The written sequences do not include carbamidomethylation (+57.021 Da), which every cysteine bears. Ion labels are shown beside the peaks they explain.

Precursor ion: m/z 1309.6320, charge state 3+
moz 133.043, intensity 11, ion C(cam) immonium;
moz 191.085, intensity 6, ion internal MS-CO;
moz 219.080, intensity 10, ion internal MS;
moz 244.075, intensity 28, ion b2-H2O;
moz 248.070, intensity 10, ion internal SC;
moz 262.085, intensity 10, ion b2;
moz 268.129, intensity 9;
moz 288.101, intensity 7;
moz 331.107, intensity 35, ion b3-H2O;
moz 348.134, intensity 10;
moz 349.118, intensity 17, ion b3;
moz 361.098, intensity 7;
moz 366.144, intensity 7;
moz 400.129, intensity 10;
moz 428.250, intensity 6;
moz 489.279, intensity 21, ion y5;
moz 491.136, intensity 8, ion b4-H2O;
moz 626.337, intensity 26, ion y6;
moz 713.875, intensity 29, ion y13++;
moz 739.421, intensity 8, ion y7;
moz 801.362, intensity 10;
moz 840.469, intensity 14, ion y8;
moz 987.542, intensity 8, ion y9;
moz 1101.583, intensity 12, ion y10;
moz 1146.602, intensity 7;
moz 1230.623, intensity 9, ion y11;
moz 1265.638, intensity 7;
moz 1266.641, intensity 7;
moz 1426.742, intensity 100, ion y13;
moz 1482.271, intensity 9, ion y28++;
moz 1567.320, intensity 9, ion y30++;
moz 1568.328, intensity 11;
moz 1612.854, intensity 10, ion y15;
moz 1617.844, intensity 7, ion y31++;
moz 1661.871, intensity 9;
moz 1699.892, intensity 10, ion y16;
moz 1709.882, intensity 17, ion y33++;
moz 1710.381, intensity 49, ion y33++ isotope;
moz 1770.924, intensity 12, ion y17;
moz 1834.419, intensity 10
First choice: [Carbamyl]-SMSCPSTGLTEDILTHIGNVASSVPVENFTIHGGLSR
How sure: fairly high, 90%
Mods: carbamylation on the N-terminus
Calculated monoisotopic mass: 3925.8939 Da
Source protein: 2-oxoglutarate dehydrogenase complex component E1 (OGDH, Q02218)
Location: 601-637

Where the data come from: Derived from Homo sapiens. Conditions of this sample: clinical group: histologically normal; time: adult; material: CD4+ T cells; extract: basic reversed-phase peptide fractionation; method: basic reversed-phase fractionation, LTQ Orbitrap Elite; fraction: 02. Enzymatic digestion was performed using trypsin. Precursor fragmentation: HCD.